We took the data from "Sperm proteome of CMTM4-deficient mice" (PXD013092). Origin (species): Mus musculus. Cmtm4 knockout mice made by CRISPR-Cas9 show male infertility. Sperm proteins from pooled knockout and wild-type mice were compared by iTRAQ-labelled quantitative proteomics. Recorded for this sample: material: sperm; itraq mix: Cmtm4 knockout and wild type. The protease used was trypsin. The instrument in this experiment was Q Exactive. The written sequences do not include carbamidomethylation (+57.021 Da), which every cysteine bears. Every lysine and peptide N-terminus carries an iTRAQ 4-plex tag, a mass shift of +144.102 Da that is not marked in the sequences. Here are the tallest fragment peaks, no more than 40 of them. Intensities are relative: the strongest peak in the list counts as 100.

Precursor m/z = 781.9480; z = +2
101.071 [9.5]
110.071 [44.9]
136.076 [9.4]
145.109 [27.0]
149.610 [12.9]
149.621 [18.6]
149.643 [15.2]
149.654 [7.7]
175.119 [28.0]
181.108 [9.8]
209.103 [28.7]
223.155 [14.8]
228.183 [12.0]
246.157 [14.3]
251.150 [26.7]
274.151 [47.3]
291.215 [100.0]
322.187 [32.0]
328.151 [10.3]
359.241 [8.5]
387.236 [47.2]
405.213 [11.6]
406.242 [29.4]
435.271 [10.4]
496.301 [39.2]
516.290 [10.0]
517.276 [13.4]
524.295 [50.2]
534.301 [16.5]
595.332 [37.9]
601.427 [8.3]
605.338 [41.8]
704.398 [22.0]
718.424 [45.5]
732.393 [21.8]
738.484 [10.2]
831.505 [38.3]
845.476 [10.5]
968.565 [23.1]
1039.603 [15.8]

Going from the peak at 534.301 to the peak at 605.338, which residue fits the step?
gap=71.037; residue=alanine (A); residue mass=71.037

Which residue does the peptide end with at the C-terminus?
Lysine, i.e. K.

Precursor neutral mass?
The neutral mass is 1561.881 Da, from (m/z − 1.00728) × 2.

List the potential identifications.
1) ELHAHLLAQDK | 99%

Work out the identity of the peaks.
291.215	y1
524.295	b3
274.151	b1
387.236	b2
718.424	y5
110.071	immonium H
605.338	y4
496.301	a3
831.505	y6
595.332	b4
322.187	int. LHA
406.242	y2
209.103	int. HA
145.109	cleaved tag
251.150	int. LH
968.565	y7
704.398	a5
732.393	b5
534.301	y3
1039.603	y8
223.155	int. LH-CO
246.157	a1
517.276	y3-NH3
845.476	b6
435.271	int. AHLL
516.290	y3-H2O
181.108	int. HA-CO
101.071	immonium Q
359.241	a2

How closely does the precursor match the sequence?
Theoretical m/z 781.9483; mass error -0.4 ppm.

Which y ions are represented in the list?
y1, y2, y3, y4, y5, y6, y7 and y8.

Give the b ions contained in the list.
b1, b2, b3, b4, b5 and b6.